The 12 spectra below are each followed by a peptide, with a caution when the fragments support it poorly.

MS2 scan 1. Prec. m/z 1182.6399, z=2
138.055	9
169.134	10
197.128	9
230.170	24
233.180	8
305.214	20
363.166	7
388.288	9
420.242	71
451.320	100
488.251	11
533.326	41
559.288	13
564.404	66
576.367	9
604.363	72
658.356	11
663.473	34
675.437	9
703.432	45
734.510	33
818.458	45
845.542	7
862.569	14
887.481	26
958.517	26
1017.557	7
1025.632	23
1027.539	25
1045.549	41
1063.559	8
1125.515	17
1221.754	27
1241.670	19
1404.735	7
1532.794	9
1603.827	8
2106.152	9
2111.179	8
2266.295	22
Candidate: [+304.2071]-DLAVDS[+79.9663]ASPVYQAVIK[+304.2071], probability 0.75; or [+304.2071]-DLAVDSAS[+79.9663]PVYQAVIK[+304.2071], probability 0.25
Organism: Homo sapiens
Identified fragments under the best match: y1 (451.320) | y2 (564.404) | y3 (663.473) | y4 (734.510) | y5 (862.569) | y6 (1025.632) | y8 (1221.754) | b1 (420.242) | b2 (533.326) | b3 (604.363) | b4 (703.432) | b5 (818.458) | y5-NH3 (845.542) | b6-H3PO4 (887.481) | b7-H3PO4 (958.517) | b8-H3PO4 (1045.549) | b8-H2O (1125.515) | b10-H3PO4 (1241.670) | b11-H3PO4 (1404.735) | b12-H3PO4 (1532.794) | b13-H3PO4 (1603.827) | a3 (576.367) | a4 (675.437) | int. PV-CO (169.134) | int. PV (197.128) | int. YQA (363.166) | int. PVYQ (488.251) | int. PVYQA (559.288) | int. PVYQAV (658.356) | cleaved tag (305.214)

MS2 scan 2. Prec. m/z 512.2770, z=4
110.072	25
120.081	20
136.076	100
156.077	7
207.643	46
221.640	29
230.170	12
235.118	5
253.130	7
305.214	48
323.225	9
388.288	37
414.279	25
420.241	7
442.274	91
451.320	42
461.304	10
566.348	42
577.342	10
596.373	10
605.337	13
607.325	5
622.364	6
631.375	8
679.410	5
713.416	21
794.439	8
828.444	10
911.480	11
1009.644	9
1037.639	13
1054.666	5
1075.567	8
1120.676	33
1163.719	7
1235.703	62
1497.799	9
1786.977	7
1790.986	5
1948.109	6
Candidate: [+304.2071]-HYK[+304.2071]T[+79.9663]DFDK[+304.2071], probability 0.99
Matched intensity: 75% | Organism: Homo sapiens
Identified fragments: y1 (451.320) | y2 (566.348) | y3 (713.416) | y4 (828.444) | b1 (442.274) | b1++ (221.640) | b2 (605.337) | b3 (1037.639) | y5-H3PO4 (911.480) | b4-H3PO4 (1120.676) | b5-H3PO4 (1235.703) | b7-H3PO4 (1497.799) | a1 (414.279) | a2 (577.342) | a3 (1009.644) | int. YK[+304.2071] (596.373) | Imm-H (110.072) | Imm-F (120.081) | Imm-Y (136.076) | cleaved tag (305.214)

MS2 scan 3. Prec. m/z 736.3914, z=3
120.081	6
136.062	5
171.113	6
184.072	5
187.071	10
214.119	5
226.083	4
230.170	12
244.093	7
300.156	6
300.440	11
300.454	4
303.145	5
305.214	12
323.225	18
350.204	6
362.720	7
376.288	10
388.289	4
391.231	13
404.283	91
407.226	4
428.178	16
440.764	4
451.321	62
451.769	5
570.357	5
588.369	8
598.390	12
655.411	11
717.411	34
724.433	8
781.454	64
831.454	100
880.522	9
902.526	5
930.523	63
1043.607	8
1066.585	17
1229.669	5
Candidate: [+304.2071]-VPSENVLGEVGS[+79.9663]GFK[+304.2071], probability 0.99
Matched intensity: 89% | Organism: Homo sapiens
Identified fragments: y1 (451.321) | y2 (598.390) | y3 (655.411) | b1 (404.283) | b3 (588.369) | b4 (717.411) | b5 (831.454) | b6 (930.523) | b7 (1043.607) | b9 (1229.669) | y4-H3PO4 (724.433) | y4-H3PO4++ (362.720) | y5-H3PO4 (781.454) | y5-H3PO4++ (391.231) | y6-H3PO4 (880.522) | y6-H3PO4++ (440.764) | y8-H3PO4 (1066.585) | b3-H2O (570.357) | a1 (376.288) | a6 (902.526) | int. LG (171.113) | int. GE (187.071) | int. NV (214.119) | int. EN-H2O (226.083) | int. EN (244.093) | int. LGE (300.156) | int. PSEN (428.178) | Imm-F (120.081) | cleaved tag (305.214)

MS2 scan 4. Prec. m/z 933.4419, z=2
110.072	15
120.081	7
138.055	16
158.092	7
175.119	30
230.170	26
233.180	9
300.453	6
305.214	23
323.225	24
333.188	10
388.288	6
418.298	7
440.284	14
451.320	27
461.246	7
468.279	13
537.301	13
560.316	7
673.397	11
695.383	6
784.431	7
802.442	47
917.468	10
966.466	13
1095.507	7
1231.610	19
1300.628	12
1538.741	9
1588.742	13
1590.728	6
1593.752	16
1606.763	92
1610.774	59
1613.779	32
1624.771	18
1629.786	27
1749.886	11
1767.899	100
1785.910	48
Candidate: [+304.2071]-YS[+79.9663]WQDEIVQGTR, probability 0.99
Matched intensity: 31% | Organism: Homo sapiens
Identified fragments: y1 (175.119) | y3 (333.188) | y4 (461.246) | y5 (560.316) | y6 (673.397) | y7 (802.442) | y8 (917.468) | y10 (1231.610) | b1 (468.279) | b10 (1590.728) | y1-NH3 (158.092) | y7-H2O (784.431) | y11-H3PO4 (1300.628) | b2-H3PO4 (537.301) | b5-H3PO4 (966.466) | b6-H3PO4 (1095.507) | a1 (440.284) | cleaved tag (305.214)

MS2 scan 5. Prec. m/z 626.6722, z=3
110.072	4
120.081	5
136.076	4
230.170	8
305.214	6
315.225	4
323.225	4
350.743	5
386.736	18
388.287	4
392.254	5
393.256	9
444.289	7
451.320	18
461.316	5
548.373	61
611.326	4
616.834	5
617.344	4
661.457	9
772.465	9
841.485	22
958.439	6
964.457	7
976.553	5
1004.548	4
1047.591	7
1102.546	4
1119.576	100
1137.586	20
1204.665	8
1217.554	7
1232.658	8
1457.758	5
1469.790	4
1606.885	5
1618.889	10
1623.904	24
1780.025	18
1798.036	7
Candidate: [+304.2071]-RPVDS[+79.9663]YDIPK[+304.2071], probability 0.99
Matched intensity: 59% | Organism: Homo sapiens
Identified fragments: y1 (451.320) | y2 (548.373) | y3 (661.457) | b1 (461.316) | b4 (772.465) | b4++ (386.736) | b7 (1217.554) | b5-H3PO4 (841.485) | b6-H3PO4 (1004.548) | b7-H3PO4 (1119.576) | b8-H3PO4 (1232.658) | b8-H3PO4++ (616.834) | Imm-Y (136.076) | cleaved tag (305.214)

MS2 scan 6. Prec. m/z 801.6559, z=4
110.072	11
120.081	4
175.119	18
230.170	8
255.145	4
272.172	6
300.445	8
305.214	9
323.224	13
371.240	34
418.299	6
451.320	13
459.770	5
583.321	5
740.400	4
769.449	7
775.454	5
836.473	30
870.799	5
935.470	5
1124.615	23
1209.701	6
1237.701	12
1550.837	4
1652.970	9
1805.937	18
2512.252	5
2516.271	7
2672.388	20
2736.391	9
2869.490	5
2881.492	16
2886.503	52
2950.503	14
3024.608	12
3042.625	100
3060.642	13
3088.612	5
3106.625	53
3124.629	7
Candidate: [+304.2071]-ELTNRHS[+79.9663]LPFSLPSQM[+15.9949]EPRPDVPR, probability 0.30; or [+304.2071]-ELTNRHSLPFSLPS[+79.9663]QM[+15.9949]EPRPDVPR, probability 0.30; or [+304.2071]-ELTNRHSLPFS[+79.9663]LPSQM[+15.9949]EPRPDVPR, probability 0.25
Organism: Homo sapiens
Identified fragments under the best match: y1 (175.119) | y2 (272.172) | y3 (371.240) | y5 (583.321) | y7 (836.473) | b5++ (459.770) | y2-NH3 (255.145) | y23-H3PO4 (2672.388) | b7-H3PO4 (1124.615) | b8-H3PO4 (1237.701) | Imm-H (110.072) | Imm-F (120.081) | cleaved tag (305.214)

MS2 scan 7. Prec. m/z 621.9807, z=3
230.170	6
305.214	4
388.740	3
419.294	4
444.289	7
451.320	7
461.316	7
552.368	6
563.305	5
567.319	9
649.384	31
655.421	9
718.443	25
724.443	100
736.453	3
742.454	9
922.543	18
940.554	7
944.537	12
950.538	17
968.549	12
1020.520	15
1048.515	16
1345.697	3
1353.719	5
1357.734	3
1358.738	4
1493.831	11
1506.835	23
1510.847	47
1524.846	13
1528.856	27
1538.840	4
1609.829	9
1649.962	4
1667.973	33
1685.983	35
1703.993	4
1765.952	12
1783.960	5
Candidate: [+304.2071]-RPPS[+79.9663]PEPS[+79.9663]TK[+304.2071], probability 0.98
Matched intensity: 38% | Organism: Homo sapiens
Identified fragments: y1 (451.320) | y2 (552.368) | b1 (461.316) | b3 (655.421) | b6 (1048.515) | y4-H3PO4 (718.443) | y6-H3PO4 (944.537) | b4-H3PO4 (724.443) | b6-H3PO4 (950.538) | a6 (1020.520) | cleaved tag (305.214)

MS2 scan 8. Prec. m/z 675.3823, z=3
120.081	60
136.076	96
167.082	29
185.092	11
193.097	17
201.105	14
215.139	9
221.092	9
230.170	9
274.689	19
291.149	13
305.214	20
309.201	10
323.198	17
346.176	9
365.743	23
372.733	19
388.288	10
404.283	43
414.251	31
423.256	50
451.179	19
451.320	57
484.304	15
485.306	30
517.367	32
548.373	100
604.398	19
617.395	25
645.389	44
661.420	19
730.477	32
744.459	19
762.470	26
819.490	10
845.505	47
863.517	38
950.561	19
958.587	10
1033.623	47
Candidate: [+304.2071]-VISGTTLGYLS[+79.9663]PK[+304.2071], probability 0.99
Matched intensity: 65% | Organism: Homo sapiens
Identified fragments: y1 (451.320) | y2 (548.373) | y2++ (274.689) | b1 (404.283) | b2 (517.367) | b3 (604.398) | b4 (661.420) | b5 (762.470) | b6 (863.517) | b8 (1033.623) | y3-H3PO4 (617.395) | y3-H3PO4++ (309.201) | y4-H3PO4 (730.477) | y4-H3PO4++ (365.743) | y6-H3PO4 (950.561) | b5-H2O (744.459) | b6-H2O (845.505) | b7-H2O (958.587) | int. GY-CO (193.097) | int. TL (215.139) | int. GY (221.092) | Imm-Y (136.076) | cleaved tag (305.214)

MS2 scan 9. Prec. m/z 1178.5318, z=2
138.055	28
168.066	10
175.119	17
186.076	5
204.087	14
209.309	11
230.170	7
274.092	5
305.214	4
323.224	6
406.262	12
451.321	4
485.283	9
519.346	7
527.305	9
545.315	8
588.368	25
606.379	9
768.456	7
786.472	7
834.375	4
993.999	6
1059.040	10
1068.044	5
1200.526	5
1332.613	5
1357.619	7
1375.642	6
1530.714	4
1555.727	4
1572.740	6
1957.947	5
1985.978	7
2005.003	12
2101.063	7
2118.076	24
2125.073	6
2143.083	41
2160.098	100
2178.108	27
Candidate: [+304.2071]-TLS[+79.9663]PTPS[+79.9663]AEGYQDVRDR, probability 0.25; or [+304.2071]-TLS[+79.9663]PT[+79.9663]PSAEGYQDVRDR, probability 0.25; or [+304.2071]-TLSPT[+79.9663]PS[+79.9663]AEGYQDVRDR, probability 0.25; or [+304.2071]-TLSPT[+79.9663]PSAEGY[+79.9663]QDVRDR, probability 0.10
Organism: Homo sapiens
Identified fragments under the best match: y1 (175.119) | y4 (545.315) | b1 (406.262) | b2 (519.346) | y4-H2O (527.305) | y14-H3PO4 (1572.740) | b3-H3PO4 (588.368) | b5-H3PO4 (786.472) | cleaved tag (305.214)

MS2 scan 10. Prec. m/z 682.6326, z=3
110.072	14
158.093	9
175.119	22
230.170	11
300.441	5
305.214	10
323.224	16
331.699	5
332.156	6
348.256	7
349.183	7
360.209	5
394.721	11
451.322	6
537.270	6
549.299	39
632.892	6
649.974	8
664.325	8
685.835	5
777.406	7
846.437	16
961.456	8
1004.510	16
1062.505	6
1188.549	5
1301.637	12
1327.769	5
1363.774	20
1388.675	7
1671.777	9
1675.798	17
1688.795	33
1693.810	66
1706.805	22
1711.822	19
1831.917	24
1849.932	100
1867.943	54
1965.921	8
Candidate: [+304.2071]-SNRGS[+79.9663]TDS[+79.9663]LDSLSSR, probability 0.98
Matched intensity: 28% | Organism: Homo sapiens
Identified fragments: y1 (175.119) | y3 (349.183) | y5 (549.299) | y6 (664.325) | y7 (777.406) | b3++ (331.699) | b4++ (360.209) | y1-NH3 (158.093) | y3-NH3 (332.156) | y8-H3PO4 (846.437) | y9-H3PO4 (961.456) | y10-H3PO4 (1062.505) | b5-H3PO4++ (394.721) | b7-H3PO4 (1004.510) | prec-H3PO4+++ (649.974) | cleaved tag (305.214)

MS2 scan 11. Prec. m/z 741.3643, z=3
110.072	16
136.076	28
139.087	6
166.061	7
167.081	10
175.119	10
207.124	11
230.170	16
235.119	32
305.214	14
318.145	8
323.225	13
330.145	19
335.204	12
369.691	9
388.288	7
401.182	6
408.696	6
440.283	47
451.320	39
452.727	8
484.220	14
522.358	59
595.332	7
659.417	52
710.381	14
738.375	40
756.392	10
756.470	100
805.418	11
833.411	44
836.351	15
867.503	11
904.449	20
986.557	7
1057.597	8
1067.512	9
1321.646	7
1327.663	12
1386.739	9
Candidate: [+304.2071]-DTVFS[+79.9663]GVTGAM[+15.9949]SM[+15.9949]AK[+304.2071], probability 0.45; or [+304.2071]-DT[+79.9663]VFSGVTGAM[+15.9949]SM[+15.9949]AK[+304.2071], probability 0.05; or [+304.2071]-DTVFSGVTGAM[+15.9949]S[+79.9663]M[+15.9949]AK[+304.2071], probability 0.05
Identified fragments under the best match: y1 (451.320) | y2 (522.358) | y3++ (335.204) | cleaved tag (305.214)

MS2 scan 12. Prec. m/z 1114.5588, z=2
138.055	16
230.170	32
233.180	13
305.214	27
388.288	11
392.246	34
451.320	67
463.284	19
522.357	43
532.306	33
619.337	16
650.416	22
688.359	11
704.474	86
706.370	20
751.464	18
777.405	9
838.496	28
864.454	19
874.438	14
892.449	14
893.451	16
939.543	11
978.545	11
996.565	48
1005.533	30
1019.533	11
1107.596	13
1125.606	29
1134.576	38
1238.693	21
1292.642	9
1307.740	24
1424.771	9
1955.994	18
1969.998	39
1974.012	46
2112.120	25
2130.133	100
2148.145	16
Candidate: [+304.2071]-SAS[+79.9663]SSWLEGTSTQAK[+304.2071], probability 0.65; or [+304.2071]-SASS[+79.9663]SWLEGTSTQAK[+304.2071], probability 0.20; or [+304.2071]-SASSS[+79.9663]WLEGTSTQAK[+304.2071], probability 0.15
Organism: Homo sapiens
Identified fragments under the best match: y1 (451.320) | y2 (522.357) | y3 (650.416) | y4 (751.464) | y5 (838.496) | y6 (939.543) | y7 (996.565) | y8 (1125.606) | y9 (1238.693) | y10 (1424.771) | b1 (392.246) | b2 (463.284) | y7-H2O (978.545) | y8-H2O (1107.596) | b3-H3PO4 (532.306) | b4-H3PO4 (619.337) | b5-H3PO4 (706.370) | b6-H3PO4 (892.449) | b7-H3PO4 (1005.533) | b8-H3PO4 (1134.576) | b10-H3PO4 (1292.642) | cleaved tag (305.214) | b6-H3PO4 13C (893.451)

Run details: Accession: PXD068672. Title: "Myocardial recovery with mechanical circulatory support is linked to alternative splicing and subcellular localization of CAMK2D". Sample source (organism): Homo sapiens. Digest: trypsin. Analysis was carried out on Q Exactive HF-X. Fragment peaks have been charge-reduced to 1+ wherever their charge could be determined.